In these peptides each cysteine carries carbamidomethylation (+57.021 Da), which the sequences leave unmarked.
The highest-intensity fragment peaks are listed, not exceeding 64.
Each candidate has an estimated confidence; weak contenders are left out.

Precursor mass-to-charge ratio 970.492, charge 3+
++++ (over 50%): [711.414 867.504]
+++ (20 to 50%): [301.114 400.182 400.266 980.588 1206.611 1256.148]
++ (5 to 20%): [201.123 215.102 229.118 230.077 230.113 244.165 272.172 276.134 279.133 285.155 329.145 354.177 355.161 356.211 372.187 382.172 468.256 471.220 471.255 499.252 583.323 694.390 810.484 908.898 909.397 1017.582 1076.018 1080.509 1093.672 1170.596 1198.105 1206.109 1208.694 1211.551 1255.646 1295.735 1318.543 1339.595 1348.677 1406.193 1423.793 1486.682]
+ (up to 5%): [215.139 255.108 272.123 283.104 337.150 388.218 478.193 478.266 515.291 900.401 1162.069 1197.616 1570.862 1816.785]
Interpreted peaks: no ion series assigned
Top candidate: no reliable match
Observed mass: 2908.454 Da

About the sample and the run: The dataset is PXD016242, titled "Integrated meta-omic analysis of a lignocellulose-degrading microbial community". Conditions of this sample: organism: SEM1b microbial consortium (Ruminiclostridium thermocellum, Coprothermobacter proteolyticus, Methanothermobacter thermautotrophicus and others); material: cells from culture; medium: spruce cellulose medium; time: 18 h. enzyme=trypsin. How were the spectra acquired? On Q Exactive, using HCD.